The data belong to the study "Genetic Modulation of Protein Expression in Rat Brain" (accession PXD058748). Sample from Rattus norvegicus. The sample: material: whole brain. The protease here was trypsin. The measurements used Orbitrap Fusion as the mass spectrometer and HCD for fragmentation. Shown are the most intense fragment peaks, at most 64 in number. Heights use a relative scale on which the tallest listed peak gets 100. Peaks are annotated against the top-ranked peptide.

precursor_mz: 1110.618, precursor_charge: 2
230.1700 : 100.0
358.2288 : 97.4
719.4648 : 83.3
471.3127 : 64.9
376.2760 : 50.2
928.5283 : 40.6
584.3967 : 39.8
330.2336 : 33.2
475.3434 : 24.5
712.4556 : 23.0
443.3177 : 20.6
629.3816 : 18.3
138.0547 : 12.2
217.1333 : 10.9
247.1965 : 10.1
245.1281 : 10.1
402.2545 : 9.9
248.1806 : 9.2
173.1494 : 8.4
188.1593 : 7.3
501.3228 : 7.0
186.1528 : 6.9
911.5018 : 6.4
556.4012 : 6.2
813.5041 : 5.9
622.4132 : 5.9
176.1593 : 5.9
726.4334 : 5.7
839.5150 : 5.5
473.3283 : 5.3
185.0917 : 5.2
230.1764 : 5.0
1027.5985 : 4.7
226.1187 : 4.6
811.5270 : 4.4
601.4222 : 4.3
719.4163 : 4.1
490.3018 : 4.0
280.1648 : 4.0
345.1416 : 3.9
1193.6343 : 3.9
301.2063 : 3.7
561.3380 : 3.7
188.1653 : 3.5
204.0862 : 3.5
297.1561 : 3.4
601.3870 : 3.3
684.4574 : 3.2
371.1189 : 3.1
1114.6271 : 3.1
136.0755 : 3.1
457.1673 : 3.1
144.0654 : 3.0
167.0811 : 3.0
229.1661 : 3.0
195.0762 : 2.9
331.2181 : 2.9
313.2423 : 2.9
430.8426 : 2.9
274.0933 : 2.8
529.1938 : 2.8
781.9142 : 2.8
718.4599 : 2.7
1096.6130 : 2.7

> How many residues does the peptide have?
Residues: 16.

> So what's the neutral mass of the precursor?
2219.221 Da, from (m/z − 1.00728) × 2.

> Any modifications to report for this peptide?
Yes, the peptide bears a TMT 6/10/11-plex tag on the N-terminus and a TMT 6/10/11-plex tag on K16.

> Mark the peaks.
- y1 +K[TMT6plex], 376.28
- y2 +V, 475.34
- y3 +F, 622.41
- y4 +P, 719.46
- y9, 1193.63
- b1 +[TMT6plex]-Q, 358.23
- b2 +L, 471.31
- b3 +L, 584.40
- b4 +Q, 712.46
- b5 +T, 813.50
- b6 +D, 928.53
- b7 +V, 1027.60
- b8 +S, 1114.63
- b6-NH3, 911.50
- b8-H2O, 1096.61
- a1, 330.23
- a2, 443.32
- a3, 556.40
- a4, 684.46
- int. PF-CO, 217.13
- int. PF, 245.13
- int. QTD, 345.14
- intact tag, 230.17

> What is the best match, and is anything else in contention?
- [TMT6plex]-QLLQTDVSQGSDPFVK[TMT6plex]: near certain

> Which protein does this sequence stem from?
Synaptotagmin-17 (Syt17, Q62807), residues 347 to 362.